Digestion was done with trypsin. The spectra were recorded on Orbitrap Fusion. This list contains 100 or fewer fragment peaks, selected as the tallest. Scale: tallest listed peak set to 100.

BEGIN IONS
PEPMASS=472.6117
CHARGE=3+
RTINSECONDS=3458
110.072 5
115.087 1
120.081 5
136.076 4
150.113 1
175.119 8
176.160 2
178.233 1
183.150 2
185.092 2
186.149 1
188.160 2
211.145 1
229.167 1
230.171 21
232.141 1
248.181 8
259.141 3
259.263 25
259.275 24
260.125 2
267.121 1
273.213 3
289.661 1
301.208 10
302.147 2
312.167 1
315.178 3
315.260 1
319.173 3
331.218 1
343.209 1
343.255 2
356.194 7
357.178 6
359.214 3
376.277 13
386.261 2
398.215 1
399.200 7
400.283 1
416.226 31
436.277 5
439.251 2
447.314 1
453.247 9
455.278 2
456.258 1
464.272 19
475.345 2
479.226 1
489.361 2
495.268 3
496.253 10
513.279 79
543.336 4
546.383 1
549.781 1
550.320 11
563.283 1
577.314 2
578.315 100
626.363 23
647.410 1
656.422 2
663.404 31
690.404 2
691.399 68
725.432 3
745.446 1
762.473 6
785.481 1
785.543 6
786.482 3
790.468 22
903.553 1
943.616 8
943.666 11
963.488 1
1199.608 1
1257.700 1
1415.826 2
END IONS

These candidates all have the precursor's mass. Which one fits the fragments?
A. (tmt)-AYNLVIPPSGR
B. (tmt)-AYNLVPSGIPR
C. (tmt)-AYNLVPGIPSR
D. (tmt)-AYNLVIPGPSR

It's A: (tmt)-AYNLVIPPSGR. Compare the matched b and y ions: 13 for A, 8 for B, 8 for C and 11 for D.

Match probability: 99%
Annotation: 175.119 [y1] | 232.141 [y2] | 319.173 [y3] | 416.226 [y4] | 513.279 [y5] | 626.363 [y6] | 725.432 [y7] | 301.208 [b1] | 464.272 [b2] | 578.315 [b3] | 691.399 [b4] | 790.468 [b5] | 903.553 [b6] | 302.147 [y3-NH3] | 398.215 [y4-H2O] | 399.200 [y4-NH3] | 495.268 [y5-H2O] | 496.253 [y5-NH3] | 273.213 [a1] | 436.277 [a2] | 550.320 [a3] | 663.404 [a4] | 762.473 [a5] | 1415.826 [precursor] | 183.150 [internal IP-CO] | 185.092 [internal PS] | 211.145 [internal IP] | 136.076 [imm Y] | 230.171 [whole tag]